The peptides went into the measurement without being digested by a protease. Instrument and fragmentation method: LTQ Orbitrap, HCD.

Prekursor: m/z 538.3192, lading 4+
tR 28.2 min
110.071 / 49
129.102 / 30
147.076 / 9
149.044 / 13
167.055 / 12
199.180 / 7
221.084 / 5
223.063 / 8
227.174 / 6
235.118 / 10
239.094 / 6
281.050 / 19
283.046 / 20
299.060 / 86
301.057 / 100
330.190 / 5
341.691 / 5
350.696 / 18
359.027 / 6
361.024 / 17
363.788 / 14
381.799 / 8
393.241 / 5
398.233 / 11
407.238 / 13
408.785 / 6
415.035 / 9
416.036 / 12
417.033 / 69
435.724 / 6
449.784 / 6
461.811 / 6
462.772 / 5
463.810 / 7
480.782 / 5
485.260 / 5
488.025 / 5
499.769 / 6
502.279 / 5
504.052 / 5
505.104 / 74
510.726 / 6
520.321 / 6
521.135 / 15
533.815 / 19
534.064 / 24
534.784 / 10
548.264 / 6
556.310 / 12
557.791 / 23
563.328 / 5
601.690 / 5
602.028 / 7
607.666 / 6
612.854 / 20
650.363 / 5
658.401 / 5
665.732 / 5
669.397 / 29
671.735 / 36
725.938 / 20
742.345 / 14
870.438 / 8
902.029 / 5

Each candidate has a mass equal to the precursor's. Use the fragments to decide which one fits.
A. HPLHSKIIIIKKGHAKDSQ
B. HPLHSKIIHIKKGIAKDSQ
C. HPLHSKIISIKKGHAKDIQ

Choose A, HPLHSKIIIIKKGHAKDSQ. b and y ions matched in the spectrum: 18 for A, 12 for B and 11 for C.

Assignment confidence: confident, 99%
Annotation: imm(H) (110.071), y_1 (147.076), b_2 (235.118), b_3-H2O (330.190), b_6-H2O++ (341.691), b_6++ (350.696), b_7-H2O++ (398.233), b_7++ (407.238), y_8++ (435.724), b_4 (485.260), y_9++ (499.769), y_18++++ (504.052), b_9++ (520.321), p-H2O++++ (533.815), p-NH3++++ (534.064), y_5 (548.264), y_10++ (556.310), int PLHSK (563.328), y_16+++ (601.690), y_16+++ isotope (602.028), y_11++ (612.854), y_12++ (669.397), y_18+++ (671.735), y_13++ (725.938), y_7 (742.345), y_8 (870.438), y_16++ (902.029)